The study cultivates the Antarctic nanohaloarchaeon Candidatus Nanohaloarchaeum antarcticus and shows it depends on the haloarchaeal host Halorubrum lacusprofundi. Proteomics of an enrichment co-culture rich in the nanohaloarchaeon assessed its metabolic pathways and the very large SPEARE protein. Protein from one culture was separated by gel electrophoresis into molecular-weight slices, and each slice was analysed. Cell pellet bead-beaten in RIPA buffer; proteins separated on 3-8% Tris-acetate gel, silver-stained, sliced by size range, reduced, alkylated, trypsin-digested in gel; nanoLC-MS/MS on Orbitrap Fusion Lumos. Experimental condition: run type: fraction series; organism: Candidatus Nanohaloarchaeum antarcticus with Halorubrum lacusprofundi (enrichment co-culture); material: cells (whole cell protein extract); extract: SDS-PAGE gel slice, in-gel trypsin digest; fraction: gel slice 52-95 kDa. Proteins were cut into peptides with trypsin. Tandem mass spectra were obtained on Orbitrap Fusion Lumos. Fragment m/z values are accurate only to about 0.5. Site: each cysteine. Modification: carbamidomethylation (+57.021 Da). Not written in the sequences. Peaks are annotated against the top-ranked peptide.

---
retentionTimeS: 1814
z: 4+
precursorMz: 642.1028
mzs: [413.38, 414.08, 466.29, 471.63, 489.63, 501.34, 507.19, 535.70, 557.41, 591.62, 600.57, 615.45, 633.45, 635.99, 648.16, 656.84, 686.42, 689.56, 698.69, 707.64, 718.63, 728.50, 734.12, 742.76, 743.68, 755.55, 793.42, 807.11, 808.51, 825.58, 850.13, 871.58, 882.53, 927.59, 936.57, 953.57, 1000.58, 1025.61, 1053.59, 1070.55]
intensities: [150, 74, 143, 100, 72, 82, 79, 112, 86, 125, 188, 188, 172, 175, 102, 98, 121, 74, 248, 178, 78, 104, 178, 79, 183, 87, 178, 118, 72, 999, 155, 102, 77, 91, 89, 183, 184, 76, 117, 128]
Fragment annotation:
501.34  y4
615.45  y5
728.50  y6
825.58  y7
413.38  y7(2+)
953.57  y8
755.55  b6
927.59  b8
600.57  b11(2+)
656.84  b12(2+)
707.64  b13(2+)
742.76  b14(2+)
807.11  b15(2+)
808.51  y7-17
936.57  y8-17
718.63  y13-18(2+)
734.12  b14-18(2+)
Putative IDs:
1) LKFHTQTAGQSLTAQQPLNNIVR - 99%
Formula: C112H185N35O34
Monoisotopic mass: 2564.3823 Da
Matched intensity: 51%
Bond coverage: 11 of 22
Peptide ends: one end was not made by the enzyme